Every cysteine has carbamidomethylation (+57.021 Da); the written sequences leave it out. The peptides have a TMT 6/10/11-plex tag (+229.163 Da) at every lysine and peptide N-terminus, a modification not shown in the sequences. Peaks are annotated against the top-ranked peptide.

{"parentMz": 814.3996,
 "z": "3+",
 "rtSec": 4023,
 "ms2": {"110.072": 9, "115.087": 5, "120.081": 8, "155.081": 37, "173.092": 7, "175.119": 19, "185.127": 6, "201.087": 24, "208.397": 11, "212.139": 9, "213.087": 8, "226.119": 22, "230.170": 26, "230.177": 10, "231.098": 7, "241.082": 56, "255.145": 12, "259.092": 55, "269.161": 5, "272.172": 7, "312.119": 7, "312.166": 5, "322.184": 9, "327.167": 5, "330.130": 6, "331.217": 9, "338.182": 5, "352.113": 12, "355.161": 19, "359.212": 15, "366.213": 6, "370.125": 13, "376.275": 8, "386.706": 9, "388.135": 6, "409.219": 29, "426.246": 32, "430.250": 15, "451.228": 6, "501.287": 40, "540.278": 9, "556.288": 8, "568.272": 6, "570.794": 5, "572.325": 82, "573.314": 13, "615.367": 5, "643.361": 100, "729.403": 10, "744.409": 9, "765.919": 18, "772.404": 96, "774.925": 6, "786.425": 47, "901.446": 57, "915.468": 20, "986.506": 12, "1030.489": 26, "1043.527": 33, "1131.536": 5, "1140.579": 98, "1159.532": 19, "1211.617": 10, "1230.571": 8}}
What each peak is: 175.119 (y1 +R); 272.172 (y2 +P); 426.246 (y4 +PG); 573.314 (y5 +F); 729.403 (y7 +GV); 786.425 (y8 +G); 915.468 (y9 +E); 986.506 (y10 +A); 1043.527 (y11 +G); 1140.579 (y12 +P); 570.794 (y12(2+)); 1211.617 (y13 +A); 359.212 (b1 +E); 430.250 (b2 +A); 501.287 (b3 +A); 572.325 (b4 +A); 643.361 (b5 +A); 772.404 (b6 +E); 901.446 (b7 +E); 1030.489 (b8 +E); 1159.532 (b9 +E); 1230.571 (b10 +A); 255.145 (y2-NH3); 312.166 (y3-NH3); 409.219 (y4-NH3); 556.288 (y5-NH3); 331.217 (a1); 615.367 (a5); 744.409 (a6); 1131.536 (a9); 155.081 (int PG); 173.092 (int AE-CO); 201.087 (int AE); 226.119 (int APG); 231.098 (int EE-CO); 241.082 (int EE-H2O); 259.092 (int EE); 312.119 (int AEE-H2O); 330.130 (int AEE); 355.161 (int PGAE); 370.125 (int EEE-H2O); 388.135 (int EEE); 120.081 (immonium F); 230.170 (tag ion)
What it could be:
1) EAAAAEEEEAAPGAEGGVFPGPR 0.99
Chemical formula: C102[13C]4H162N27[15N]O38; Cleavages seen: 20 of 22; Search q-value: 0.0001; Protein's organism: Homo sapiens; Order taken from the database: G17-V18, P20-G21

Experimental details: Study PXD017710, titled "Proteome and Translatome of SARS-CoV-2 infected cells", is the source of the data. Sample: Homo sapiens. Methanol/chloroform precipitation, urea lysis, LysC/trypsin digestion, C18 SepPak desalting, TMT labelling, pooling, high-pH reversed-phase fractionation (8 fractions); Q Exactive HF. Experimental condition: run type: fraction series; material: cells; fraction: 1. Proteolysis was carried out with trypsin. Instrument used: Q Exactive HF. Fragmentation used: HCD.